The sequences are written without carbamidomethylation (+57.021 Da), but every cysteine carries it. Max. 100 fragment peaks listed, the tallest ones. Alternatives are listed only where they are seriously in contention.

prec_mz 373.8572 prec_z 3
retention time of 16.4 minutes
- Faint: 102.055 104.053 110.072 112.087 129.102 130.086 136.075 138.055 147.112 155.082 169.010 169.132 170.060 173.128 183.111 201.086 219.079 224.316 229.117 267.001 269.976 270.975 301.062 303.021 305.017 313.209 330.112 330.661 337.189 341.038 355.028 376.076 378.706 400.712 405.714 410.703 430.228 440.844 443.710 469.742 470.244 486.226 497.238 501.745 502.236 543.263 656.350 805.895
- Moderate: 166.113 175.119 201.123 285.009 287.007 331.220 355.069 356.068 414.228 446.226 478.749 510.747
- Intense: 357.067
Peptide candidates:
1. VEAM[Oxidation]LNDRR | confident, 99%
PTMs: oxidation on M4; Molecular formula: C44H78N16O16S; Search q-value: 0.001; Measured neutral mass: 1118.550 Da; Stretches of unproven order: L5-D7
Ions assigned: [(175.12, "y1"), (331.22, "y2"), (166.11, "y2^2"), (337.19, "y5^2"), (410.70, "y6^2"), (446.23, "y7^2"), (510.75, "y8^2"), (229.12, "b2"), (313.21, "y2-H2O"), (543.26, "y4-NH3"), (656.35, "y5-NH3"), (378.71, "y6-CH4SO^2"), (414.23, "y7-CH4SO^2"), (478.75, "y8-CH4SO^2"), (501.75, "y8-H2O^2"), (502.24, "y8-NH3^2"), (201.12, "a2"), (102.06, "Imm-E"), (104.05, "Imm-M"), (112.09, "Imm-R-NH3")]

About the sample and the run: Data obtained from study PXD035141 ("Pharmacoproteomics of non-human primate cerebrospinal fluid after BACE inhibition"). Material from Macaca mulatta was analysed. Experimental condition: material: cerebrospinal fluid. Peptides were produced with trypsin as the protease. The mass spectrometer used was Q Exactive, with HCD as the fragmentation method.